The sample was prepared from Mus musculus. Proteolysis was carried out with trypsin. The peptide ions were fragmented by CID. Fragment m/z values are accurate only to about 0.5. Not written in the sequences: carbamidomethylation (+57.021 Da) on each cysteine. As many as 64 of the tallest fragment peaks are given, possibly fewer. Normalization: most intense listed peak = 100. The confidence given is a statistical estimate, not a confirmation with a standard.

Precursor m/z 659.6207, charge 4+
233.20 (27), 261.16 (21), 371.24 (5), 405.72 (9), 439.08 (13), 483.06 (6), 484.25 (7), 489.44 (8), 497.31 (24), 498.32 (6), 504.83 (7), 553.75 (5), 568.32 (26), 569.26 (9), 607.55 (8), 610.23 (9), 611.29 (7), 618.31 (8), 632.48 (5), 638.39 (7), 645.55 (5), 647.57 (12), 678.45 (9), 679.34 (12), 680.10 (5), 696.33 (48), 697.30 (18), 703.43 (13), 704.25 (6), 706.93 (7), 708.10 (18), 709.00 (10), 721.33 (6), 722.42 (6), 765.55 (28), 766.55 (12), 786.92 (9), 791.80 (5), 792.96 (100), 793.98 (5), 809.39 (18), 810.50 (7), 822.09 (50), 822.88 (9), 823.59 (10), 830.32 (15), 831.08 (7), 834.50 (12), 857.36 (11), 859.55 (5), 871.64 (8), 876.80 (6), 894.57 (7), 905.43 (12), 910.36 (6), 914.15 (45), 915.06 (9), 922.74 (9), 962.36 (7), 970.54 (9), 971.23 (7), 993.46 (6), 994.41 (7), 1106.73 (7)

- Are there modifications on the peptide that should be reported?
  Yes, the peptide bears a heavy SILAC label on K7, a heavy SILAC label on K12 and a heavy SILAC label on K22.

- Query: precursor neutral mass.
  M = (m/z − 1.00728) × 4 = 2634.454 Da.

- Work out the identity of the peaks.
  - y5+, 568.32
- y6+ +Q, 696.33
- y7+ +L, 809.39
- y12++, 708.10
- y13++ +D, 765.55
- y15++ +VL, 871.64
- y21+++, 830.32
- b2+ +FL, 261.16
- b7+, 894.57
- b9+ +VL, 1106.73
- b14++, 857.36
- b15++ +L, 914.15
- b16++ +L, 970.54
- b16+++, 647.57
- y6-NH3+, 679.34
- a2+, 233.20
- a5+, 618.31
- b8++ or y9++, 497.31
- y14++ or b13++, 822.09
- y5+ 13C, 569.26
- y6+ 13C, 697.30
- y7+ 13C, 810.50

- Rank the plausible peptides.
  FLEQQNK[Label:13C(6)]VLDTK[Label:13C(6)]WALLQEQGTK[Label:13C(6)]
Assignment confidence: 0.99

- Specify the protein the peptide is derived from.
  Keratin, type II cytoskeletal 5 (Krt5, Q922U2), residues 182 to 203 (shared; other genes: 4).

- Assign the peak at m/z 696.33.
  mz=696.33; ion=y6+; description=the last 6 residues (QEQGTK), charge 1+

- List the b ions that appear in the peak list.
  b2, b7, b9, b14, b15 and b16.